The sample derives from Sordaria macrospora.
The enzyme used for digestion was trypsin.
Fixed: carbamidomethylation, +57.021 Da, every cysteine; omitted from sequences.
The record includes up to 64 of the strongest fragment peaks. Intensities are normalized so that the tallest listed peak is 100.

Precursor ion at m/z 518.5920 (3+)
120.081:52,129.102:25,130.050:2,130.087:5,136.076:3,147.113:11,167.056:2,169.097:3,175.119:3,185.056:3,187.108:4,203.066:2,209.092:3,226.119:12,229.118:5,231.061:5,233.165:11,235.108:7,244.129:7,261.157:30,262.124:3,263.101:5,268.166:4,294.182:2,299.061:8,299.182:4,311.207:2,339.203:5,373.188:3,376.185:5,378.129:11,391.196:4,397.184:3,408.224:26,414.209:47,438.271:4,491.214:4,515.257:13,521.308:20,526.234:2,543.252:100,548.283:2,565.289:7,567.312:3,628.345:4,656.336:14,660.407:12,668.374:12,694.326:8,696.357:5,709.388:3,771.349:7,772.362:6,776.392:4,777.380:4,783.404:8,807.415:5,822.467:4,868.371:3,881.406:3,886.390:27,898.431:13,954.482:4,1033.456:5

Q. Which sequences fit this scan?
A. RAADELDDFLFNK (confidence 0.99)

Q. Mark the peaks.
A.
120.081,imm(F)
129.102,y1-H2O
130.087,y1-NH3
147.113,y1
203.066,internal DD-CO
229.118,internal LD
231.061,internal DD
235.108,internal DF-CO
244.129,y2-NH3
261.157,y2
263.101,internal DF
299.182,b3
376.185,internal DFL
378.129,internal DDF
391.196,y3-NH3
397.184,b4-NH3
408.224,y3
414.209,b4
491.214,internal LDDF
515.257,a5
521.308,y4
543.252,b5
628.345,a6
656.336,b6
668.374,y5
777.380,precursor^2
783.404,y6
868.371,b8-H2O
881.406,y7-NH3
886.390,b8
898.431,y7
1033.456,b9
Probable second peptide in the scan: KIDDKFLEGFWR/3 at m/z 518.61, with y1 175.119, y4 565.289, y5 694.326, y6 807.415, y7 954.482